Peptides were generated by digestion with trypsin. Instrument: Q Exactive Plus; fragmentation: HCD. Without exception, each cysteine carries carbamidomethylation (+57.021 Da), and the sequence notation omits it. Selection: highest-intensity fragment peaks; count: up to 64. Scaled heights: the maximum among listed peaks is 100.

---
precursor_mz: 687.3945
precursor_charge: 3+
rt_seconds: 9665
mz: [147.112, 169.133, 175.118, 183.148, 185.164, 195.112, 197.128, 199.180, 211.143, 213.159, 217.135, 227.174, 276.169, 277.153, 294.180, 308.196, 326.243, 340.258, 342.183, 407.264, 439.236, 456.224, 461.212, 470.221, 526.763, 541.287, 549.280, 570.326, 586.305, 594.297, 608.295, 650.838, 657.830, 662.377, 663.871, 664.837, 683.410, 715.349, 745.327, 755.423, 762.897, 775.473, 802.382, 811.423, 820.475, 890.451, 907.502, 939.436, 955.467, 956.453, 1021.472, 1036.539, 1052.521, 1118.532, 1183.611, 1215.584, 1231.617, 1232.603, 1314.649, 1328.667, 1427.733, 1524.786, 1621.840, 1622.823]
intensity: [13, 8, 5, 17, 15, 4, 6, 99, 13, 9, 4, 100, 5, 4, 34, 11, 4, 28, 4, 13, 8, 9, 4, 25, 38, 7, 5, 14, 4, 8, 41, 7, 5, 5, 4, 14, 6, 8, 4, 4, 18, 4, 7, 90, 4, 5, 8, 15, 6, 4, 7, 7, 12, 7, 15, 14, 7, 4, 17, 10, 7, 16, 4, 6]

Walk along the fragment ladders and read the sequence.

The precursor at m/z 687.3945, charge 3+, has a neutral mass of 2059.162 Da.

Series: y; read from: C-terminus; start: water plus a proton (19.018):
y1 147.112: +128.094 = K
y2 294.180: +147.068 = F
y3 407.264: +113.084 = L/I
y4 570.326: +163.062 = Y
y5 683.410: +113.084 = L/I
y6 820.475: +137.065 = H
y7 907.502: +87.027 = S
y8 1036.539: +129.037 = E
y9 1183.611: +147.072 = F
y10 1314.649: +131.038 = M
y11 1427.733: +113.084 = L/I
y12 1524.786: +97.053 = P
y13 1621.840: +97.054 = P
MH+ - last y ion: 438.33 = a gap that this step does not resolve

b series, read from the N-terminus, beginning at a proton (1.007):
b2 227.174: +226.167 = tentatively L/I + L/I
b3 340.258: +113.084 = L/I

b 340.258 plus y 1621.840 differs from the neutral mass plus two protons by 99.08 = V

From these steps alone: [226.167 Da]LVPPLMFESHLYLFK. L stands for leucine or isoleucine, which have the same mass.

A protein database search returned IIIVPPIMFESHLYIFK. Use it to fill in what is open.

- II: calculated 226.168, observed 226.167
Peptide mass: 2059.158 Da (calculated).

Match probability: 0.99
Ion assignments: 147.112 (y1); 169.133 (int VP-CO); 183.148 (int PI-CO); 185.164 (int IV-CO); 195.112 (int PP); 197.128 (int VP); 199.180 (a2); 211.143 (int PI); 213.159 (int IV); 227.174 (b2); 276.169 (y2-H2O); 277.153 (y2-NH3); 294.180 (y2); 308.196 (int PPI); 326.243 (int IIV); 340.258 (b3); 342.183 (int PIM); 407.264 (y3); 439.236 (int PPIM); 570.326 (y4); 586.305 (int PPIMF); 657.830 (y10 2+); 683.410 (y5); 715.349 (int PPIMFE); 762.897 (y12 2+); 811.423 (y13 2+); 820.475 (y6); 907.502 (y7); 1036.539 (y8); 1183.611 (y9); 1314.649 (y10); 1427.733 (y11); 1524.786 (y12); 1621.840 (y13)